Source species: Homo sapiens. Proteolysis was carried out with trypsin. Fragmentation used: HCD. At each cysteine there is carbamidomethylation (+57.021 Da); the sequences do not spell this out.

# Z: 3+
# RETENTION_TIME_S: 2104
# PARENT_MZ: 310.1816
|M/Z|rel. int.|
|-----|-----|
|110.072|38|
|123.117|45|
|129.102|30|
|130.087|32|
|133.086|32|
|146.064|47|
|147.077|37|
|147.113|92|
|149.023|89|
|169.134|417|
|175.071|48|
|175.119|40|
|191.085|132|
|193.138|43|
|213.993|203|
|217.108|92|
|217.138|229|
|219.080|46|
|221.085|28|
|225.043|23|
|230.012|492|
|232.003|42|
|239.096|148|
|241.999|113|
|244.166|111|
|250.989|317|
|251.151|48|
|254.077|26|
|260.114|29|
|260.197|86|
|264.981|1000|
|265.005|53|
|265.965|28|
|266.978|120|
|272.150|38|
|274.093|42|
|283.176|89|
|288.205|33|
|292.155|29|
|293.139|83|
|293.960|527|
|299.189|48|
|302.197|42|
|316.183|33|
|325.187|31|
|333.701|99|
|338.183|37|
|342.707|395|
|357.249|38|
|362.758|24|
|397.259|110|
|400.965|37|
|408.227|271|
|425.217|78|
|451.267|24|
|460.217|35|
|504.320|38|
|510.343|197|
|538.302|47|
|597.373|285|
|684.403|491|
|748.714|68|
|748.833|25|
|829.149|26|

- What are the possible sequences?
  * LMSSLHLK (near certain, 99%)

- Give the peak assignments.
  110.072 is immonium H | 129.102 is y1-H2O | 130.087 is y1-NH3 | 147.113 is y1 | 217.138 is a2 | 260.197 is y2 | 299.189 is y5^2 | 333.701 is y6-H2O^2 | 338.183 is internal SLH | 342.707 is y6^2 | 397.259 is y3 | 408.227 is y7^2 | 425.217 is internal SSLH | 451.267 is internal SLHL | 510.343 is y4 | 597.373 is y5 | 684.403 is y6

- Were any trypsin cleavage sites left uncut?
  The peptide contains none.

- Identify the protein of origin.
  Interferon beta (IFNB1, P01574), residues 137 to 144.

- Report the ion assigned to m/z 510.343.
  Ion: y4. m/z: 510.343. Corresponds to the last 4 residues (LHLK), charge 1+.